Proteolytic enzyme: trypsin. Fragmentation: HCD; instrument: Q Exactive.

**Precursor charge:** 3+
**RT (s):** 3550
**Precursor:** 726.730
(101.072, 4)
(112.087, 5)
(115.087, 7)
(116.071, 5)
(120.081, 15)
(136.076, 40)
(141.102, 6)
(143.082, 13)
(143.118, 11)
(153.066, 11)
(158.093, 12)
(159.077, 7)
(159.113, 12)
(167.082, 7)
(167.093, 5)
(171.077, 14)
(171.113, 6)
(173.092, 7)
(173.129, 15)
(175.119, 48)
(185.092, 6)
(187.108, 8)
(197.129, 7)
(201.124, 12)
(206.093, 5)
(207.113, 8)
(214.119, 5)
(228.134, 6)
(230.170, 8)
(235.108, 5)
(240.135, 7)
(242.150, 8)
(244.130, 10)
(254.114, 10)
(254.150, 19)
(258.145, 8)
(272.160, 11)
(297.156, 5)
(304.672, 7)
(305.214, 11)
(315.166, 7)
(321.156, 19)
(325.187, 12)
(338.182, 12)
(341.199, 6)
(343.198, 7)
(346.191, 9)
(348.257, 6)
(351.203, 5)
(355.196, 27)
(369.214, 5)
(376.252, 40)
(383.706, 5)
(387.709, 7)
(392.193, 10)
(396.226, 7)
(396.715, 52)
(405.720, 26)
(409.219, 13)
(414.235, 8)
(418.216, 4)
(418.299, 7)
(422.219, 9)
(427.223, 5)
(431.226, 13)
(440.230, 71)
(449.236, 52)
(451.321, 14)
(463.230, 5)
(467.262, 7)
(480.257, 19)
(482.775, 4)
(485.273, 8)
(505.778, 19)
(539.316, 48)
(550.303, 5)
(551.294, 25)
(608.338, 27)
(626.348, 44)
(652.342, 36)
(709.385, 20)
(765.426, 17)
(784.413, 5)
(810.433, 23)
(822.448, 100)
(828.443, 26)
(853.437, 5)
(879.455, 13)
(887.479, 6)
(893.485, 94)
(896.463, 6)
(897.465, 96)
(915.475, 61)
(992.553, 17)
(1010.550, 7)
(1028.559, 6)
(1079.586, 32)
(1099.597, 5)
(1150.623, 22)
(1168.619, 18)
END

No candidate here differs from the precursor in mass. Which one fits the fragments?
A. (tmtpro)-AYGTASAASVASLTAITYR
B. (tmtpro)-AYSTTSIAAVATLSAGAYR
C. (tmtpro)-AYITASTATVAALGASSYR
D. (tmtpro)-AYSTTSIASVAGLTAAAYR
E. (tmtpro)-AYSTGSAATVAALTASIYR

D - (tmtpro)-AYSTTSIASVAGLTAAAYR.

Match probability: 99%
Peak assignments:
175.119  y1+
338.182  y2+
409.219  y3+
480.257  y4+
551.294  y5+
652.342  y6+
765.426  y7+
822.448  y8+
893.485  y9+
992.553  y10+
1079.586  y11+
1150.623  y12+
376.252  b1+
539.316  b2+
626.348  b3+
828.443  b5+
915.475  b6+
1028.559  b7+
1099.597  b8+
158.093  y1-NH3+
321.156  y2-NH3+
392.193  y3-NH3+
463.230  y4-NH3+
608.338  b3-H2O+
709.385  b4-H2O+
810.433  b5-H2O+
897.465  b6-H2O+
1010.550  b7-H2O+
1168.619  b9-H2O+
348.257  a1+
887.479  a6+
115.087  AA-CO internal
143.082  AA internal
143.118  VA-CO internal
159.077  AS internal
159.113  SV-CO internal
171.113  VA internal
173.092  TA internal
173.129  SI-CO internal
187.108  SV internal
201.124  SI internal
207.113  AY-CO internal
214.119  AAA internal
228.134  VAG internal
235.108  AY internal
240.135  ASV-H2O internal
242.150  AGL internal
244.130  TAA internal
254.150  SIA-H2O internal
258.145  ASV internal
272.160  SIA internal
315.166  SVAG internal
343.198  AGLT internal
112.087  immonium R-NH3
136.076  immonium Y
305.214  cleaved tag